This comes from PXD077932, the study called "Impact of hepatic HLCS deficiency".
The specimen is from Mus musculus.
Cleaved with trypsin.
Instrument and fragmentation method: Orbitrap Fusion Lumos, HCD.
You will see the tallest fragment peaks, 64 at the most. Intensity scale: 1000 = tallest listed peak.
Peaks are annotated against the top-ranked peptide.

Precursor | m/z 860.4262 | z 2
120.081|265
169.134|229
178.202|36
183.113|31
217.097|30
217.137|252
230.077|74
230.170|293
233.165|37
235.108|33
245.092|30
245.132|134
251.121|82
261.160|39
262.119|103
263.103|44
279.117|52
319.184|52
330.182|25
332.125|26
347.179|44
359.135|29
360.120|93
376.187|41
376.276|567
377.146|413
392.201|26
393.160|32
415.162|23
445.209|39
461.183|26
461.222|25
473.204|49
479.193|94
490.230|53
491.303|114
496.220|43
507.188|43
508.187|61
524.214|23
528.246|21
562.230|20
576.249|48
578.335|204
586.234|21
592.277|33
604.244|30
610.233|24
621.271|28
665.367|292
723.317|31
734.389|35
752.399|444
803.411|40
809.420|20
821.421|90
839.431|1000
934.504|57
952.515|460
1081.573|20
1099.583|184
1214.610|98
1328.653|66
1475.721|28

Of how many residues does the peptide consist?
Residue count: 13.

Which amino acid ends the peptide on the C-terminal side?
K (lysine).

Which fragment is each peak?
376.276 (y1 +K(tmt)), 491.303 (y2 +D), 578.335 (y3 +S), 665.367 (y4 +S), 752.399 (y5 +S), 839.431 (y6 +S), 952.515 (y7 +L), 1099.583 (y8 +F), 1214.610 (y9 +D), 1328.653 (y10 +N), 1475.721 (y11 +F), 245.132 (b2 +LM), 392.201 (b3 +F), 621.271 (b5 +ND), 734.389 (y5-H2O), 821.421 (y6-H2O), 934.504 (y7-H2O), 1081.573 (y8-H2O), 604.244 (b5-NH3), 217.137 (a2), 230.077 (internal ND), 233.165 (internal FL-CO), 235.108 (internal DF-CO), 251.121 (internal MF-CO), 261.160 (internal FL), 262.119 (internal FN), 263.103 (internal DF), 279.117 (internal MF), 376.187 (internal DFL), 377.146 (internal FND), 393.160 (internal MFN), 490.230 (internal NDFL), 508.187 (internal MFND), 524.214 (internal FNDF), 120.081 (imm. F), 230.170 (whole tag)

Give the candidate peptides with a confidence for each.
{"LMFNDFLSSSSDK(tmt)": "99%"}

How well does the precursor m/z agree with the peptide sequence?
theoretical_mz=860.4267; error=-0.6 ppm.